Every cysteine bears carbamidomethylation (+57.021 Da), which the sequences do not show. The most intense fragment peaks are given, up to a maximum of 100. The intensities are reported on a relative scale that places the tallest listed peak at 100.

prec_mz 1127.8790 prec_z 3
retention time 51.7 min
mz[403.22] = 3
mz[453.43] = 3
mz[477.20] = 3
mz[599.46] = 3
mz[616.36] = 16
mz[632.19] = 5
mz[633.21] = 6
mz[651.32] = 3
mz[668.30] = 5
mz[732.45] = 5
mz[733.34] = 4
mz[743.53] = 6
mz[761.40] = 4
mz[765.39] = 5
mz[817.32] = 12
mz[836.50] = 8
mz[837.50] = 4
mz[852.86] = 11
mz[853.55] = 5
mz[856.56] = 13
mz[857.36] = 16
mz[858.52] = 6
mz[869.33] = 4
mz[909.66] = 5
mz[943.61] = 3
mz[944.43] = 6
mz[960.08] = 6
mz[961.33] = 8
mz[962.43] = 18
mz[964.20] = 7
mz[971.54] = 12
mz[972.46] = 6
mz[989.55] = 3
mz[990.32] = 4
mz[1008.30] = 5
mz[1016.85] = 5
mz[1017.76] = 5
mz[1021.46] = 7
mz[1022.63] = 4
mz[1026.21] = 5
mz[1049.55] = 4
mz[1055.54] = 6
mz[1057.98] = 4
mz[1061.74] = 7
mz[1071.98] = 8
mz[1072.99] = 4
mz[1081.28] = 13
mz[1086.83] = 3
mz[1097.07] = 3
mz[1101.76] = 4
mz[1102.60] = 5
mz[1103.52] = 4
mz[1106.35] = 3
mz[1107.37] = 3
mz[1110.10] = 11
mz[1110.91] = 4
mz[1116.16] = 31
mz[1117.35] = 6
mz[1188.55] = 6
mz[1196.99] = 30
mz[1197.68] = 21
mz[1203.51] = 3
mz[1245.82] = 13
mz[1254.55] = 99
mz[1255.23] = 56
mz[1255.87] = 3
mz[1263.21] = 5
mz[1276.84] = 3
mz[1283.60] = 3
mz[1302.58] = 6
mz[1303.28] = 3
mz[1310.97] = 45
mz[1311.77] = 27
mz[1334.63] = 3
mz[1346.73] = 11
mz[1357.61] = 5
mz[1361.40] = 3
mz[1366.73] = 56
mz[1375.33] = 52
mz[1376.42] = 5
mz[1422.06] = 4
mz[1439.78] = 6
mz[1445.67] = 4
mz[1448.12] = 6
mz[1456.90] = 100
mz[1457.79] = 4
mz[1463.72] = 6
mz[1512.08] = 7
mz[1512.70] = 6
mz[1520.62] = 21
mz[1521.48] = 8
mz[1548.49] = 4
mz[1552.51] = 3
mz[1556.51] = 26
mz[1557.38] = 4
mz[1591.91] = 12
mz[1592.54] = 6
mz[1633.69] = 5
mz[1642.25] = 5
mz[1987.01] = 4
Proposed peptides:
1. QAAAQYQIDMTQNTIAGIEAEIGKANEEMSR [99%]
Elemental formula: C140H229N41O52S2
Intensity explained: 52%
Cleavages seen: 17 of 30
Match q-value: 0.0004
Precursor neutral mass: 3380.615 Da
Identified fragments: 616.36: b6-NH3+; 651.32: y5+; 761.40: b7+; 765.39: y6+; 817.32: y15++; 836.50: y7+; 837.50: y7+ iso1; 852.86: y16++; 856.56: b8-H2O+; 857.36: b8-NH3+; 858.52: b8-NH3+ iso1; 909.66: y17++; 971.54: b9-H2O+ or y26+++; 989.55: b9+; 1021.46: y9+; 1022.63: y9+ iso1; 1071.98: y20-H2O++; 1081.28: y20++; 1196.99: y22++; 1203.51: b11-H2O+; 1245.82: y23-H2O++; 1254.55: y23++; 1310.97: y24++; 1334.63: y12+; 1375.33: y25++; 1456.90: y26++; 1520.62: y27++; 1556.51: y28++; 1591.91: y29++; 1633.69: y15+

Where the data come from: Organisms in this study: Acetobacterium wieringae and Anaerotignum neopropionicum DSM 3847. Digestion protease: trypsin. Tandem mass spectra were obtained on LTQ Orbitrap by means of CID fragmentation. Low-resolution MS/MS; allow 0.5 m/z on fragment masses.